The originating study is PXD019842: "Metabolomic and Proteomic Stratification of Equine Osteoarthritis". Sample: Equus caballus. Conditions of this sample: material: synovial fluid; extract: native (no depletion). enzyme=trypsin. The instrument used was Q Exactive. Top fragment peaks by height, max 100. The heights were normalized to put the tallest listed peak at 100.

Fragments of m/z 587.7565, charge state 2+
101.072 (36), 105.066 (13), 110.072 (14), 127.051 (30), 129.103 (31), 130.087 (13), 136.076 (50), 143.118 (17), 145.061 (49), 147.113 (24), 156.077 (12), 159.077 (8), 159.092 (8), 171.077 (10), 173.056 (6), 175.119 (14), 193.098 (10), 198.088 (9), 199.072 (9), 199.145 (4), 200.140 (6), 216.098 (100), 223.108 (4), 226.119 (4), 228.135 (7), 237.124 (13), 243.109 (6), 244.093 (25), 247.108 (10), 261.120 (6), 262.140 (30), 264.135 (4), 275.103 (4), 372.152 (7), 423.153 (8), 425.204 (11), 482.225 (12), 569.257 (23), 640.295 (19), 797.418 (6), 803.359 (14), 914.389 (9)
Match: [+57.0215]-DAQYASGYDK
Confidence: 80%
Alternative assignments: D[+57.0215]AQYASGYDK, probability 10%
Too few site-determining ions to place the modification firmly.
Measured neutral mass: 1173.498 Da
Peak labels for the leading candidate: 147.113 [y1]; 262.140 [y2]; 425.204 [y3]; 482.225 [y4]; 569.257 [y5]; 640.295 [y6]; 803.359 [y7]; 173.056 [b1]; 244.093 [b2]; 372.152 [b3]; 129.103 [y1-18]; 130.087 [y1-17]; 914.389 [y8-17]; 145.061 [a1]; 216.098 [a2]; 159.077 [internal AS]; 423.153 [internal SGYD]; 101.072 [imm. Q]; 136.076 [imm. Y]